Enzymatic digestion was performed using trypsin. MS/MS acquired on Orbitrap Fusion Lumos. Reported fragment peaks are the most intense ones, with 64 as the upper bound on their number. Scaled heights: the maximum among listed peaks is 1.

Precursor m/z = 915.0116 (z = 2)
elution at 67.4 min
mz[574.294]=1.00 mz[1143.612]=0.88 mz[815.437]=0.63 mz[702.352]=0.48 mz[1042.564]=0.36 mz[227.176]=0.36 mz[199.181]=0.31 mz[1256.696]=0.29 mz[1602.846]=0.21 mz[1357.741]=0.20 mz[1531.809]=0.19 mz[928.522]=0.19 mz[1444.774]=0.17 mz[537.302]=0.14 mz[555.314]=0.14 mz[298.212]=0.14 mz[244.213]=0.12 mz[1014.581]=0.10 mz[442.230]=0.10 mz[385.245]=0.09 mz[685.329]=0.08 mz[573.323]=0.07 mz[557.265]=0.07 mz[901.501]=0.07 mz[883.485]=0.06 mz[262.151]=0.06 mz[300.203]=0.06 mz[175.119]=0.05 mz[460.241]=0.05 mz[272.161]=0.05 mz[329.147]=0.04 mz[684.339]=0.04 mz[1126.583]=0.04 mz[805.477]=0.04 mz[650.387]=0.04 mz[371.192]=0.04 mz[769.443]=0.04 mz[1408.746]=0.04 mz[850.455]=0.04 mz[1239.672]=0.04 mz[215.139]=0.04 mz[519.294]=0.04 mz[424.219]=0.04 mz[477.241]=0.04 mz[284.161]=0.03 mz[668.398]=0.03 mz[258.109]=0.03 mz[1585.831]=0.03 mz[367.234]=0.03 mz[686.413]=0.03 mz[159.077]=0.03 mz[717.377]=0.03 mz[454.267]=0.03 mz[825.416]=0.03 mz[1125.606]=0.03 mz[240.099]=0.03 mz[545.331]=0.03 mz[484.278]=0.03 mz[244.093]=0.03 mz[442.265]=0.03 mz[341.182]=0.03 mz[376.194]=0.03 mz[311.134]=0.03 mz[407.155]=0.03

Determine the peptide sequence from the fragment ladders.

The uncharged mass of the precursor at m/z 915.0116 (2+) is 1828.009 Da.

We read the y series from the C-terminus, starting from water plus a proton (19.018):
y1 175.119: +156.101 = R
y2 262.151: +87.032 = S
y3 376.194: +114.043 = N
y4 477.241: +101.047 = T
y5 574.294: +97.053 = P
y6 702.352: +128.058 = Q
y7 815.437: +113.085 = L/I
y8 928.522: +113.085 = L/I
y9 1042.564: +114.042 = N
y10 1143.612: +101.048 = T
y11 1256.696: +113.084 = L/I
y12 1357.741: +101.045 = T
y13 1444.774: +87.033 = S
y14 1531.809: +87.035 = S
y15 1602.846: +71.037 = A
The whole peptide (MH+) lies 226.17 above the last y ion, matching a mass that would fit L/I + L/I

The b ladder begins at 1.007 (a proton) and is read from the N-terminus:
b2 227.176: +226.169 = a mass that would fit L/I + L/I
b3 298.212: +71.036 = A
b4 385.245: +87.033 = S
b6 573.323: +188.078 = a gap consistent with G + M, or S + T
b7 686.413: +113.090 = L/I
b9 901.501: +215.088 = a gap consistent with N + T, or Q + S
b10 1014.581: +113.080 = L/I

Result: {226.169}ASSTLTNLLQPTNSR, incomplete where a mass is shown. Leu and Ile weigh the same, so both are written L.

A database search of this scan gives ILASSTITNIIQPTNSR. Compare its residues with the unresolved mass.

Gap 226.169 -> IL (226.168)
The whole peptide comes to 1828.005 Da, against 1828.009 measured.

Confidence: very strong, 99%
Fragment ions:
ion	m/z
int AS	159.077
y(1)	175.119
a(2)	199.181
int TI	215.139
b(2)	227.176
y(2)	262.151
int LAS	272.161
b(3)	298.212
b(4)-H2O	367.234
y(3)	376.194
b(4)	385.245
int ITNI	442.265
b(5)-H2O	454.267
y(4)	477.241
a(6)	545.331
b(6)-H2O	555.314
y(5)-NH3	557.265
b(6)	573.323
y(5)	574.294
b(7)-H2O	668.398
y(6)-H2O	684.339
y(6)-NH3	685.329
b(7)	686.413
y(6)	702.352
b(8)-H2O	769.443
y(7)	815.437
b(9)-H2O	883.485
b(9)	901.501
y(8)	928.522
b(10)	1014.581
y(9)	1042.564
y(10)-H2O	1125.606
y(10)-NH3	1126.583
y(10)	1143.612
y(11)-NH3	1239.672
y(11)	1256.696
y(12)	1357.741
y(13)	1444.774
y(14)	1531.809
y(15)-NH3	1585.831
y(15)	1602.846